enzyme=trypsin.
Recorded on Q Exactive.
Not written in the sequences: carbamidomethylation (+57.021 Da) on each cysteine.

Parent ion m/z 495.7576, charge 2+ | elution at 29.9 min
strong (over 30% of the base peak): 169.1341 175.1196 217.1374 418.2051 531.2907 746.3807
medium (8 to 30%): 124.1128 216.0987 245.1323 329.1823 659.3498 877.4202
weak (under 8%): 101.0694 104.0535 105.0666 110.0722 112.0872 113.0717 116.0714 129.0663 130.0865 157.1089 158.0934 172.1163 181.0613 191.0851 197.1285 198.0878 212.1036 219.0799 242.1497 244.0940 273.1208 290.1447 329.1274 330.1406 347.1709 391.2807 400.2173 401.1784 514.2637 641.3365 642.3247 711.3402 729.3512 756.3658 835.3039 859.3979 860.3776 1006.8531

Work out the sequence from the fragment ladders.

At charge 2+, a precursor m/z of 495.7576 gives a neutral mass of 989.501 Da.

Start at 19.018 (water plus a proton) and follow the y series from the C-terminus:
y1 175.1196: +156.1018 = R
y2 290.1447: +115.0251 = D
y3 347.1709: +57.0262 = G
y4 418.2051: +71.0342 = A
y5 531.2907: +113.0856 = L/I
y6 659.3498: +128.0591 = Q
y7 746.3807: +87.0309 = S
y8 877.4202: +131.0395 = M
What remains between the final y ion and the whole peptide (MH+)? 113.09 = L/I

LMSQIAGDR matches; calculated mass 989.496 Da. Telling L from I takes more than these masses.

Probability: 99%
Identified fragments:
imm M	104.0535
imm R-NH3	112.0872
int AG	129.0663
y1-H2O	157.1089
y1-NH3	158.0934
y1	175.1196
int MS-CO	191.0851
int SQ-H2O	198.0878
int SQ	216.0987
a2	217.1374
int MS	219.0799
int QI	242.1497
int AGD	244.0940
b2	245.1323
y2-NH3	273.1208
y2	290.1447
int SQI	329.1823
y3-NH3	330.1406
y3	347.1709
int SQIA	400.2173
y4-NH3	401.1784
y4	418.2051
y5-NH3	514.2637
y5	531.2907
y6-H2O	641.3365
y6-NH3	642.3247
y6	659.3498
y7-NH3	729.3512
y7	746.3807
y8	877.4202